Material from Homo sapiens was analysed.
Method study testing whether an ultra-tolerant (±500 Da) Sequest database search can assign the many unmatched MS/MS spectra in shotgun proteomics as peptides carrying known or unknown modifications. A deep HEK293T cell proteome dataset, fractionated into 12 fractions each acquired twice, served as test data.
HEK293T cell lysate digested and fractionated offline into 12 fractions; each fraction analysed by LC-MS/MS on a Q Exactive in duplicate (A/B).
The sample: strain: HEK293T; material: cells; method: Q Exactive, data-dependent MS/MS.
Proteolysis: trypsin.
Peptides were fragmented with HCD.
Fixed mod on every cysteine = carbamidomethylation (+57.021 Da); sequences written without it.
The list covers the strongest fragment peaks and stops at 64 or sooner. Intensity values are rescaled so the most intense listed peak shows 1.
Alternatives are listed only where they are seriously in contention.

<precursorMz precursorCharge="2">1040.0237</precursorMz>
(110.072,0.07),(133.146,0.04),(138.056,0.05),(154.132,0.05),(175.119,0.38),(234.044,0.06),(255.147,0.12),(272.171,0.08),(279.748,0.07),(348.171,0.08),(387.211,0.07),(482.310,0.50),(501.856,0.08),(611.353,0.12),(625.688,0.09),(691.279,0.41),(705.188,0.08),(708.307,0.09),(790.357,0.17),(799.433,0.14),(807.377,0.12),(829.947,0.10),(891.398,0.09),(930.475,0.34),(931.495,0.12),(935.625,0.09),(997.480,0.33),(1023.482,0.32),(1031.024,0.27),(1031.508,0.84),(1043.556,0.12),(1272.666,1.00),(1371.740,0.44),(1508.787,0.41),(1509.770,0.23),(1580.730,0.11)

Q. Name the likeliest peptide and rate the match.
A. QNAEQHVTQLMSTEPLPR
Match probability: 99%

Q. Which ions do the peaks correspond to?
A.
mz,ion
110.07,Imm-H
175.12,y1
255.15,y2-NH3
272.17,y2
482.31,y4
611.35,y5
691.28,b6-NH3
708.31,b6
790.36,b7-NH3
799.43,y7
807.38,b7
891.40,b8-NH3
930.48,y8
1031.02,precursor-H2O²⁺
1031.51,precursor-NH3²⁺
1043.56,y9
1272.67,y11
1371.74,y12
1508.79,y13

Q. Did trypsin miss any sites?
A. Count: 0.

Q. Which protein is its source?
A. Inner centromere protein (INCENP, Q9NQS7), residues 177 to 194.

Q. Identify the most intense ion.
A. The ion y11 accounts for m/z 1272.666: the last 11 residues (TQLMSTEPLPR), charge 1+.